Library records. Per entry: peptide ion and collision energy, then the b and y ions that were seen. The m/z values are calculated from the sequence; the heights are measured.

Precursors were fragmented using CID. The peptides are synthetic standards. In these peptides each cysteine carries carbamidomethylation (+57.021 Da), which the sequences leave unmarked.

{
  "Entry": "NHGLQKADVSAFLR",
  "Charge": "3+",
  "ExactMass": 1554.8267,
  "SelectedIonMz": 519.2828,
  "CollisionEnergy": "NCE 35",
  "peak_list": {"155.0689": [1, "b3^2"], "175.1190": [3, "y1"], "218.1394": [1, "y3^2"], "252.1091": [17, "b2"], "275.6403": [1, "b5^2"], "288.2030": [3, "y2"], "297.1739": [1, "y5^2"], "309.1306": [6, "b3"], "339.6877": [2, "b6^2"], "346.7081": [5, "y6^2"], "375.2063": [12, "b7^2"], "404.2216": [4, "y7^2"], "422.2146": [7, "b4"], "432.7198": [23, "b8^2"], "435.2714": [14, "y3"], "482.2540": [18, "b9^2"], "503.7876": [13, "y9^2"], "506.3085": [25, "y4"], "550.2732": [15, "b5"], "561.2885": [5, "b11^2"], "567.8170": [4, "y10^2"], "593.3406": [53, "y5"], "624.3589": [17, "y11^2"], "652.8697": [100, "y12^2"], "678.3682": [8, "b6"], "691.3647": [5, "b13^2"], "692.4090": [27, "y6"], "749.4053": [18, "b7"], "807.4359": [20, "y7"], "864.4323": [2, "b8"], "878.4730": [9, "y8"], "963.5007": [1, "b9"], "1006.5680": [1, "y9"]}
}

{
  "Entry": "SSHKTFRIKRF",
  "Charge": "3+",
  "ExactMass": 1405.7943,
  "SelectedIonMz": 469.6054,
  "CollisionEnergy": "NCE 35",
  "peak_list": {"166.0863": [1, "y1"], "175.0713": [5, "b2"], "282.1868": [1, "y4^2"], "312.1302": [7, "b3"], "322.1874": [1, "y2"], "360.2374": [4, "y5^2"], "422.7249": [12, "b7^2"], "433.7716": [8, "y6^2"], "450.2823": [4, "y3"], "479.2669": [1, "b8^2"], "484.2954": [56, "y7^2"], "541.2729": [5, "b5"], "543.3143": [9, "b9^2"], "548.3429": [100, "y8^2"], "563.3664": [5, "y4"], "616.8724": [93, "y9^2"], "621.3649": [2, "b10^2"], "660.3884": [5, "y10^2"], "967.5836": [1, "y7"], "1085.6215": [1, "b9"]}
}

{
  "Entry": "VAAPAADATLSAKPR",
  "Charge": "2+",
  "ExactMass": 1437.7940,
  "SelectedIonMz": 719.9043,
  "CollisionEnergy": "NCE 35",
  "peak_list": {"242.1499": [1, "b3"], "272.1717": [4, "y2"], "339.2027": [1, "b4"], "400.2667": [4, "y3"], "410.2398": [1, "b5"], "422.2560": [1, "y8^2"], "471.3038": [3, "y4"], "479.7694": [1, "y9^2"], "481.2769": [2, "b6"], "515.2880": [4, "y10^2"], "550.8066": [1, "y11^2"], "558.3358": [8, "y5"], "584.3220": [1, "b13^2"], "596.3038": [3, "b7"], "599.3329": [100, "y12^2"], "634.8515": [39, "y13^2"], "667.3409": [1, "b8"], "670.3701": [6, "y14^2"], "671.4199": [5, "y6"], "768.3887": [1, "b9"], "772.4676": [7, "y7"], "843.5047": [11, "y8"], "881.4727": [1, "b10"], "958.5316": [11, "y9"], "968.5048": [1, "b11"], "1029.5687": [7, "y10"], "1039.5419": [1, "b12"], "1100.6058": [3, "y11"], "1167.6368": [1, "b13"], "1197.6586": [10, "y12"], "1264.6896": [1, "b14"], "1268.6957": [1, "y13"], "1339.7328": [1, "y14"]}
}

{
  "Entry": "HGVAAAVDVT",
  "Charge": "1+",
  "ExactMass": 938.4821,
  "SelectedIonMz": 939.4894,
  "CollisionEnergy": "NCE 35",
  "peak_list": {"294.1561": [1, "b3"], "334.1609": [1, "y3"], "365.1932": [2, "b4"], "433.2293": [1, "y4"], "436.2303": [5, "b5"], "504.2664": [1, "y5"], "507.2674": [9, "b6"], "575.3035": [1, "y6"], "606.3358": [20, "b7"], "646.3406": [1, "y7"], "721.3628": [35, "b8"], "745.4091": [1, "y8"], "802.4305": [17, "y9"], "820.4312": [100, "b9"]}
}

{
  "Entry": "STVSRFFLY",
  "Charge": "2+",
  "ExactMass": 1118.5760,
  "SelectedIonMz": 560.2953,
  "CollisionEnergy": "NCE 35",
  "peak_list": {"182.0812": [33, "y1"], "189.0870": [4, "b2"], "266.1479": [1, "b5^2"], "288.1554": [1, "b3"], "295.1652": [37, "y2"], "339.6821": [1, "b6^2"], "373.2052": [1, "y5^2"], "375.1874": [2, "b4"], "413.2163": [3, "b7^2"], "442.2336": [9, "y3"], "466.2554": [21, "y7^2"], "469.7584": [34, "b8^2"], "516.7793": [1, "y8^2"], "531.2885": [16, "b5"], "589.3021": [8, "y4"], "678.3569": [15, "b6"], "745.4032": [5, "y5"], "825.4254": [52, "b7"], "832.4352": [19, "y6"], "931.5036": [16, "y7"], "938.5094": [100, "b8"], "1032.5513": [1, "y8"]}
}

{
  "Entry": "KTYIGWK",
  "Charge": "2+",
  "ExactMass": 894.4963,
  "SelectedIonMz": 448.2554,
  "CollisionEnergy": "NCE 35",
  "peak_list": {"147.1128": [4, "y1"], "230.1499": [3, "b2"], "252.1525": [1, "y4^2"], "282.1630": [1, "b5^2"], "333.1921": [3, "y2"], "375.2027": [1, "b6^2"], "384.2080": [1, "y6^2"], "390.2136": [13, "y3"], "393.2133": [1, "b3"], "503.2976": [9, "y4"], "506.2973": [3, "b4"], "563.3188": [2, "b5"], "666.3610": [41, "y5"], "749.3981": [22, "b6"], "767.4086": [100, "y6"]}
}

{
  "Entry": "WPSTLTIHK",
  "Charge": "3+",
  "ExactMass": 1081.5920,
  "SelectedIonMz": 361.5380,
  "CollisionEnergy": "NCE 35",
  "peak_list": {"147.1128": [4, "y1"], "199.1315": [3, "y3^2"], "249.6554": [16, "y4^2"], "284.1393": [9, "b2"], "284.1717": [9, "y2"], "306.1974": [4, "y5^2"], "371.1714": [1, "b3"], "397.2558": [13, "y3"], "400.2372": [7, "y7^2"], "448.7636": [100, "y8^2"], "468.7505": [10, "b8^2"], "472.2191": [4, "b4"], "498.3035": [33, "y4"], "585.3031": [3, "b5"], "611.3875": [1, "y5"], "686.3508": [1, "b6"], "712.4352": [2, "y6"], "799.4349": [1, "b7"], "799.4672": [1, "y7"]}
}

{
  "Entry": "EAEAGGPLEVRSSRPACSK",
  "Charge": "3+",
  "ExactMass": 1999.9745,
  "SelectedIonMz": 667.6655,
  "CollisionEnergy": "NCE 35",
  "peak_list": {"201.0870": [4, "b2"], "234.1448": [1, "y2"], "330.1296": [4, "b3"], "394.1755": [1, "y3"], "401.1667": [2, "b4"], "446.7189": [2, "y8^2"], "458.1881": [1, "b5"], "465.2126": [1, "y4"], "524.7695": [2, "y9^2"], "555.2829": [1, "b11^2"], "562.2654": [4, "y5"], "574.3036": [14, "y10^2"], "612.2624": [1, "b7"], "638.8250": [6, "y11^2"], "642.3149": [1, "b13^2"], "695.3670": [1, "y12^2"], "720.3655": [1, "b14^2"], "743.8934": [20, "y13^2"], "768.8919": [1, "b15^2"], "772.4041": [28, "y14^2"], "800.9149": [100, "y15^2"], "805.3985": [1, "y7"], "836.4334": [61, "y16^2"], "854.3890": [1, "b9"], "884.4258": [1, "b17^2"], "892.4305": [4, "y8"], "900.9547": [43, "y17^2"], "927.9418": [7, "b18^2"], "1109.5586": [1, "b11"], "1147.6001": [1, "y10"], "1389.7267": [1, "y12"]}
}

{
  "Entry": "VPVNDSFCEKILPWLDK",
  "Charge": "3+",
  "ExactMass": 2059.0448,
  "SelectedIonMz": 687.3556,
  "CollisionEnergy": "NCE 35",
  "peak_list": {"197.1284": [2, "b2"], "262.1397": [3, "y2"], "281.1552": [1, "y4^2"], "296.1969": [2, "b3"], "329.6816": [2, "y5^2"], "375.2238": [3, "y3"], "386.2236": [1, "y6^2"], "410.2398": [2, "b4"], "442.7657": [1, "y7^2"], "506.8131": [5, "y8^2"], "525.2667": [6, "b5"], "561.3031": [1, "y4"], "571.3344": [3, "y9^2"], "612.2988": [2, "b6"], "645.3134": [11, "b11^2"], "651.3497": [5, "y10^2"], "658.3559": [35, "y5"], "701.8554": [9, "b12^2"], "724.8840": [4, "y11^2"], "750.3818": [1, "b13^2"], "759.3672": [2, "b7"], "768.4000": [25, "y12^2"], "771.4399": [17, "y6"], "825.9135": [10, "y13^2"], "843.4214": [4, "b14^2"], "882.9349": [100, "y14^2"], "884.5240": [19, "y7"], "899.9634": [6, "b15^2"], "919.3978": [2, "b8"], "932.4691": [96, "y15^2"], "957.4769": [14, "b16^2"], "980.9955": [43, "y16^2"], "1012.6190": [4, "y8"], "1048.4404": [5, "b9"], "1141.6616": [1, "y9"], "1176.5354": [3, "b10"], "1289.6195": [1, "b11"], "1301.6923": [1, "y10"], "1402.7035": [3, "b12"], "1535.7926": [1, "y12"], "1685.8356": [1, "b14"]}
}

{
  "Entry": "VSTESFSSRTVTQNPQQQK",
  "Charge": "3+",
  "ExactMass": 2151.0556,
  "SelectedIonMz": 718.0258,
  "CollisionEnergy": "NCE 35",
  "peak_list": {"266.1479": [1, "y4^2"], "275.1714": [4, "y2"], "288.1554": [1, "b3"], "314.6743": [3, "y5^2"], "371.6957": [7, "y6^2"], "403.2299": [4, "y3"], "417.1980": [5, "b4"], "435.7250": [5, "y7^2"], "486.2489": [26, "y8^2"], "491.2354": [4, "b9^2"], "504.2300": [5, "b5"], "531.2885": [4, "y4"], "535.7831": [2, "y9^2"], "586.3069": [8, "y10^2"], "591.2935": [18, "b11^2"], "628.3413": [70, "y5"], "641.8173": [10, "b12^2"], "651.2985": [14, "b6"], "664.3575": [13, "y11^2"], "705.8466": [100, "b13^2"], "707.8735": [15, "y12^2"], "738.3304": [1, "b7"], "742.3842": [38, "y6"], "751.3895": [42, "y13^2"], "762.8681": [41, "b14^2"], "811.3945": [2, "b15^2"], "824.9237": [44, "y14^2"], "825.3625": [44, "b8"], "868.4398": [73, "y15^2"], "870.4428": [16, "y7"], "875.4238": [7, "b16^2"], "932.9610": [34, "y16^2"], "939.4531": [16, "b17^2"], "971.4905": [39, "y8"], "981.4636": [6, "b9"], "983.4849": [82, "y17^2"], "1003.4823": [27, "b18^2"], "1027.0009": [26, "y18^2"], "1070.5588": [3, "y9"], "1082.5112": [7, "b10"], "1171.6066": [1, "y10"], "1181.5797": [15, "b11"], "1282.6273": [4, "b12"], "1410.6859": [5, "b13"], "1524.7289": [1, "b14"]}
}

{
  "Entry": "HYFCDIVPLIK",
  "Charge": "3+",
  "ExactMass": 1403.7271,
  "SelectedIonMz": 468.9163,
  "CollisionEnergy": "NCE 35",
  "peak_list": {"130.6021": [1, "y2^2"], "147.1128": [3, "y1"], "151.0684": [1, "b2^2"], "187.1441": [1, "y3^2"], "235.6705": [9, "y4^2"], "260.1969": [8, "y2"], "285.2047": [6, "y5^2"], "301.1295": [3, "b2"], "304.6179": [8, "b4^2"], "341.7467": [10, "y6^2"], "362.1314": [16, "b5^2"], "373.2809": [2, "y3"], "399.2602": [4, "y7^2"], "418.6734": [96, "b6^2"], "448.1979": [5, "b3"], "470.3337": [2, "y4"], "479.2755": [1, "y8^2"], "516.7340": [1, "b8^2"], "552.8098": [1, "y9^2"], "569.4021": [100, "y5"], "573.2761": [2, "b9^2"], "608.2286": [4, "b4"], "629.8181": [11, "b10^2"], "634.3414": [1, "y10^2"], "682.4861": [13, "y6"], "723.2555": [40, "b5"], "797.5131": [8, "y7"], "836.3396": [28, "b6"], "935.4080": [3, "b7"], "1145.5448": [1, "b9"]}
}

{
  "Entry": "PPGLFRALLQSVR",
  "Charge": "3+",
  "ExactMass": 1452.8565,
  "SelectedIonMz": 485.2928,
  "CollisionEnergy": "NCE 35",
  "peak_list": {"175.1190": [1, "y1"], "195.1128": [1, "b2"], "245.1426": [1, "y4^2"], "252.1343": [1, "b3"], "274.1874": [1, "y2"], "301.6847": [1, "y5^2"], "334.6976": [1, "b6^2"], "358.2267": [1, "y6^2"], "361.2194": [1, "y3"], "365.2183": [1, "b4"], "370.2161": [1, "b7^2"], "426.7581": [1, "b8^2"], "489.2780": [1, "y4"], "512.2867": [1, "b5"], "545.3300": [3, "y9^2"], "547.3295": [1, "b10^2"], "590.8455": [1, "b11^2"], "601.8720": [1, "y10^2"], "602.3621": [3, "y5"], "630.3828": [13, "y11^2"], "640.3797": [1, "b12^2"], "668.3879": [1, "b6"], "678.9092": [100, "y12^2"], "715.4461": [1, "y6"], "739.4250": [1, "b7"], "786.4832": [1, "y7"], "852.5090": [1, "b8"], "965.5931": [1, "b9"], "1180.6837": [1, "b11"], "1202.7368": [1, "y10"]}
}

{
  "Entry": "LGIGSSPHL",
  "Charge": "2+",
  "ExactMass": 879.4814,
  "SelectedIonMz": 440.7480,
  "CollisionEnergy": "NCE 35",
  "peak_list": {"132.1019": [4, "y1"], "171.1128": [8, "b2"], "227.1264": [1, "y4^2"], "269.1608": [5, "y2"], "284.1969": [17, "b3"], "299.1532": [1, "y6^2"], "341.2183": [10, "b4"], "355.6952": [53, "y7^2"], "366.2136": [12, "y3"], "375.2007": [13, "b8^2"], "384.2060": [3, "y8^2"], "428.2504": [5, "b5"], "453.2456": [9, "y4"], "515.2824": [2, "b6"], "540.2776": [19, "y5"], "597.2991": [100, "y6"], "612.3351": [1, "b7"], "710.3832": [18, "y7"], "749.3940": [2, "b8"], "767.4046": [15, "y8"]}
}

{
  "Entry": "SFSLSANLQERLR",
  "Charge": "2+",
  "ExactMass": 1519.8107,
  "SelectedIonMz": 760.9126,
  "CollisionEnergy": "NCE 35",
  "peak_list": {"235.1077": [12, "b2"], "288.2030": [27, "y2"], "322.1397": [22, "b3"], "435.2238": [6, "b4"], "444.3041": [65, "y3"], "464.7698": [5, "y7^2"], "500.2883": [22, "y8^2"], "522.2559": [6, "b5"], "543.8044": [21, "y9^2"], "573.3467": [32, "y4"], "593.2930": [6, "b6"], "600.3464": [21, "y10^2"], "617.3148": [6, "b11^2"], "643.8624": [33, "y11^2"], "701.4053": [22, "y5"], "707.3359": [37, "b7"], "717.3966": [100, "y12^2"], "814.4894": [6, "y6"], "820.4199": [7, "b8"], "928.5323": [14, "y7"], "948.4785": [4, "b9"], "999.5694": [9, "y8"], "1077.5211": [14, "b10"], "1086.6014": [10, "y9"], "1199.6855": [3, "y10"], "1233.6222": [24, "b11"], "1286.7175": [5, "y11"], "1346.7063": [31, "b12"]}
}